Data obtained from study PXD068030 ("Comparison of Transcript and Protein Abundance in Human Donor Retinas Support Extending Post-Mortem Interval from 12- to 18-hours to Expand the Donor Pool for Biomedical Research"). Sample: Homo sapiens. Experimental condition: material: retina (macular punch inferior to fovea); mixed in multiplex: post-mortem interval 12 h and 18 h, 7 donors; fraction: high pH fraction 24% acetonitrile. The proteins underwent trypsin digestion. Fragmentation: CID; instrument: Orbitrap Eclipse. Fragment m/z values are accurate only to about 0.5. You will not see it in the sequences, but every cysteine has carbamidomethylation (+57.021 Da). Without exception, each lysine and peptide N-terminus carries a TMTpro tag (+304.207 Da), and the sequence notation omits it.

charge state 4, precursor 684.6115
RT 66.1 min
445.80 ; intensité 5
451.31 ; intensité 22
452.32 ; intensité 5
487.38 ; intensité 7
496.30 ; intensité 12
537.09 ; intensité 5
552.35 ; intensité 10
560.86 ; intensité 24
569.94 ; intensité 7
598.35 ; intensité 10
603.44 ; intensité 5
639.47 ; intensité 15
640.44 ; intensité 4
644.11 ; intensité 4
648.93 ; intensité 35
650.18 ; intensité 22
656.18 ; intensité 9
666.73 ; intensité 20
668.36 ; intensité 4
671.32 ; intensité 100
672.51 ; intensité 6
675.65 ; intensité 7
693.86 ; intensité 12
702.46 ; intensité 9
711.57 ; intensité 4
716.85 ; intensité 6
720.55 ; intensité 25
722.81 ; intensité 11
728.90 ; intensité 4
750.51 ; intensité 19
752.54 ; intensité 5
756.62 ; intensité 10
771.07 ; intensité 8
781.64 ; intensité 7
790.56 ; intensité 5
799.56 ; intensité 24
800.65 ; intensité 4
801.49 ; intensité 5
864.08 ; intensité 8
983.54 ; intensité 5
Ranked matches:
#1 AASADSTTEGTPADGFTVLSTK (confidence 90%)
Molecular formula: C105[13C]14H193N25[15N]4O43
Calculated monoisotopic mass: 2734.4158 Da
Error: +0.4 ppm
Bond coverage: 8 of 21
Species: Homo sapiens
Residues the ladder does not order: A1-T8, P12-V18
Explained peaks: 451.31 y1, 452.32 y1 iso1, 552.35 y2, 598.35 b10 2+, 639.47 y3, 640.44 y3 iso1, 648.93 b11 2+, 702.46 b5-H2O, 720.55 y11 2+ or b5, 752.54 y4, 771.07 y12 2+, 799.56 y13 2+, 864.08 y14 2+, 983.54 b18-H2O 2+